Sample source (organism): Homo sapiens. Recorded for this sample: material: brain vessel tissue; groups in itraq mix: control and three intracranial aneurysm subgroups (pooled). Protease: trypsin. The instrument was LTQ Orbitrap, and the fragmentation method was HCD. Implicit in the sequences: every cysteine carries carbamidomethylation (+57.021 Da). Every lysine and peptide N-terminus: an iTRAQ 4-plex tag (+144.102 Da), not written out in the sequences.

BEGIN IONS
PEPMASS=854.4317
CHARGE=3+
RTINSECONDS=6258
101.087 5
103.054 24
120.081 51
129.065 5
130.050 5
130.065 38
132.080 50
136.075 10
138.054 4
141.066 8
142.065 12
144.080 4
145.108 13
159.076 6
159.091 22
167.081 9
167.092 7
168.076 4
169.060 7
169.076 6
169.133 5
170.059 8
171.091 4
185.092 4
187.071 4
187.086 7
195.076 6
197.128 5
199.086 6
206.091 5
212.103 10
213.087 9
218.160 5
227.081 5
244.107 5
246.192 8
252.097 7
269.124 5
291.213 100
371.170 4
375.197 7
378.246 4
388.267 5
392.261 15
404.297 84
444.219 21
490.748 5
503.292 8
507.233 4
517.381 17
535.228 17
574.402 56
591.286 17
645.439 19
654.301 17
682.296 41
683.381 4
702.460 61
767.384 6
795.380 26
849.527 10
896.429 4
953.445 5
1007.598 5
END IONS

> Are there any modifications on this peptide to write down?
No, nothing to report.

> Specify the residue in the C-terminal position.
Lysine, symbol K.

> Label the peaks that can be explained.
291.213: y1
404.297: y2
517.381: y3
574.402: y4
645.439: y5
702.460: y6
849.527: y7
1007.598: y9
683.381: y12^2
375.197: b2
535.228: b3
682.296: b4
795.380: b5
896.429: b6
953.445: b7
218.160: a1
507.233: a3
654.301: a4
767.384: a5
129.065: GA internal
141.066: TG-H2O internal
159.076: TG internal
169.060: GE-H2O internal
187.071: GE internal
244.107: GW internal
120.081: immonium F
159.091: immonium W
145.108: intact tag

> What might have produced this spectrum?
#1 TECFITGWGETQGTFGAGLLK (confidence 0.99)

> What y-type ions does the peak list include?
y1, y2, y3, y4, y5, y6, y7, y9 and y12.